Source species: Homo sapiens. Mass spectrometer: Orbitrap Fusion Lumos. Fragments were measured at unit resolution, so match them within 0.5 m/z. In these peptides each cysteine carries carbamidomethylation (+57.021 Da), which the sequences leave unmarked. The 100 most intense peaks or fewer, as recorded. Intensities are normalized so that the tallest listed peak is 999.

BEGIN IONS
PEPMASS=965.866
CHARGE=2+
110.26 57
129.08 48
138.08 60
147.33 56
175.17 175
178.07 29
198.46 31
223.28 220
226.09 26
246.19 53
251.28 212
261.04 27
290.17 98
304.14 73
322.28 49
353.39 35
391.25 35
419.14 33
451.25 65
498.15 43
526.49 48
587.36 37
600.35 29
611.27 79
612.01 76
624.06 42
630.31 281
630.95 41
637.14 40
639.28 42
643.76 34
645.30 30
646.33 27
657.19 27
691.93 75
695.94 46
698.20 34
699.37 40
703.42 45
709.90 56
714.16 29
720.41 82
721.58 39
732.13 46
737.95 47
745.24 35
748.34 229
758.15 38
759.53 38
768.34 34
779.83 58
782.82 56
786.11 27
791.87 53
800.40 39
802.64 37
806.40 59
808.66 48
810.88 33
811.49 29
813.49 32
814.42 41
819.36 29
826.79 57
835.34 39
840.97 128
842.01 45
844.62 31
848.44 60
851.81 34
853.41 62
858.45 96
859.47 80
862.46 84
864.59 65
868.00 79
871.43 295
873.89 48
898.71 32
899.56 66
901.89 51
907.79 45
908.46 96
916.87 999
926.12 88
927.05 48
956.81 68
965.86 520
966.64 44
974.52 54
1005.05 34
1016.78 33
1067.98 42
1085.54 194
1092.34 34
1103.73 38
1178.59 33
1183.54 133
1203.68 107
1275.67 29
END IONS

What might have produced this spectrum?
HIAECHPECS(+79.97)PNEDR, probability 0.99

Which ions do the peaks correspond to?
916.87 [prec-H3PO4(2+)], 630.31 [y_5], 748.34 [b_6], 223.28 [a_2], 251.28 [b_2], 1085.54 [y_9-H3PO4], 175.17 [y_1], 1183.54 [y_9], 840.97 [y_13(2+)], 290.17 [y_2], 720.41 [a_6], 611.27 [b_5], 304.14 [b_3-H2O], 451.25 [b_4], 974.52 [b_8], 322.28 [b_3], 699.37 [y_6-H3PO4], 419.14 [y_3]

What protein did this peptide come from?
Zinc finger protein 521 (ZNF521, Q96K83), residues 264 to 278.